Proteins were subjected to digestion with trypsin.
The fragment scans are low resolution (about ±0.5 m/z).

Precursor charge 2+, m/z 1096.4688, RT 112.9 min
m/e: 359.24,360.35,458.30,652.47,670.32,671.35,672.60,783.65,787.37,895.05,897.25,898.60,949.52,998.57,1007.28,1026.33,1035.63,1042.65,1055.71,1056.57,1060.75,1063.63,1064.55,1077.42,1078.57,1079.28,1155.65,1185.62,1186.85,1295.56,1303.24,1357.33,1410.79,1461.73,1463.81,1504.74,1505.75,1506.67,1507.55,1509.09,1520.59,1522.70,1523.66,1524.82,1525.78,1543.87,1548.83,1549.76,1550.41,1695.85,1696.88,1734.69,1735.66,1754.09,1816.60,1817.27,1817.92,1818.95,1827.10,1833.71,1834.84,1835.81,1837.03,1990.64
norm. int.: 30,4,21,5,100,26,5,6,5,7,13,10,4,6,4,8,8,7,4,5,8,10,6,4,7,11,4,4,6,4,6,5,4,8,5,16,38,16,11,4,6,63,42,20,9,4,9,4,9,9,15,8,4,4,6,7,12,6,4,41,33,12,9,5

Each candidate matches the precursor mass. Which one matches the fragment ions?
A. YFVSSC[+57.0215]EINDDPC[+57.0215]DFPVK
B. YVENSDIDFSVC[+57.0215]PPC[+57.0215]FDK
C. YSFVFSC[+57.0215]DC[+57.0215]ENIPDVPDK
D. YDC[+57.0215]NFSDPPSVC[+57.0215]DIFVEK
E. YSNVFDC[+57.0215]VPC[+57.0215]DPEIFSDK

Answer: C

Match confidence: 99%
Identified fragments:
  359.24 y3
  360.35 y3 iso1
  458.30 y4
  652.47 y6-H2O
  670.32 y6
  671.35 y6 iso1
  783.65 y7
  897.25 y8
  1026.33 y9
  1295.56 b10
  1461.73 y12
  1504.74 b12-H2O
  1505.75 b12-NH3
  1506.67 b12-NH3 iso1
  1522.70 b12
  1523.66 b12 iso1
  1548.83 y13
  1549.76 y13 iso1
  1695.85 y14
  1734.69 b14
  1735.66 b14 iso1
  1833.71 b15
  1834.84 b15 iso1